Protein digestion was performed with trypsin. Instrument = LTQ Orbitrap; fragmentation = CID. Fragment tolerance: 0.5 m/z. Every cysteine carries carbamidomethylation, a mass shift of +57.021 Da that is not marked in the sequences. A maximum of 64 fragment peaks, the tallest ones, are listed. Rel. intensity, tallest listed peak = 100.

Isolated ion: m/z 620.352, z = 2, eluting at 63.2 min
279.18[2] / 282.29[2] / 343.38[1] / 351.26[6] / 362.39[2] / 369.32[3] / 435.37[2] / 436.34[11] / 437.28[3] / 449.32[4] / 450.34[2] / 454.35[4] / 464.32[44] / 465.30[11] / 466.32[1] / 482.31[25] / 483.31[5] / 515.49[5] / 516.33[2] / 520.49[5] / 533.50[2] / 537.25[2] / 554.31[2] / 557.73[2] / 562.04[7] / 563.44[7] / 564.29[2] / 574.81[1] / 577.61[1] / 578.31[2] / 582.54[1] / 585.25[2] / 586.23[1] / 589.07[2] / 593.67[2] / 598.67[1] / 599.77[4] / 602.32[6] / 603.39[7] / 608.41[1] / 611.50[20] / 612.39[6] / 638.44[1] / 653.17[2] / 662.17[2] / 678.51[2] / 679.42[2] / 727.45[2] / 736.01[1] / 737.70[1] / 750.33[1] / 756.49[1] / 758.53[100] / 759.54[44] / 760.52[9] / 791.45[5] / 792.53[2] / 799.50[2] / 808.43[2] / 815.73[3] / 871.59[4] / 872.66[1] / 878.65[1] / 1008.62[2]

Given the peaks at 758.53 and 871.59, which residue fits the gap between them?
Difference 113.06, in line with leucine or isoleucine (L/I) (residue mass 113.08).

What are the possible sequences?
[Gln->pyro-Glu]-QVASIPVLSGGTK
Confidence: almost certain

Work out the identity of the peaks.
y(5) = 449.32 | y(8) = 758.53 | y(9) = 871.59 | y(9)^2 = 436.34 | y(11)^2 = 515.49 | b(4) = 369.32 | b(5) = 482.31 | b(8) = 791.45 | b(4)-H2O = 351.26 | b(5)-H2O = 464.32 | a(5) = 454.35 | prec-H2O^2 = 611.50 | y(5)+i = 450.34 | b(5)+i = 483.31 | y(8)+i = 759.54 | b(8)+i = 792.53 | y(9)+i = 872.66

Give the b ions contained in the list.
b4, b5 and b8.

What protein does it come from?
Intermembrane lipid transfer protein VPS13C (Vps13c, Q8BX70), residues 845 to 857.

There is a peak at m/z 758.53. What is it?
m/z: 758.53 | Ion: y(8) | Description: the last 8 residues (PVLSGGTK), charge 1+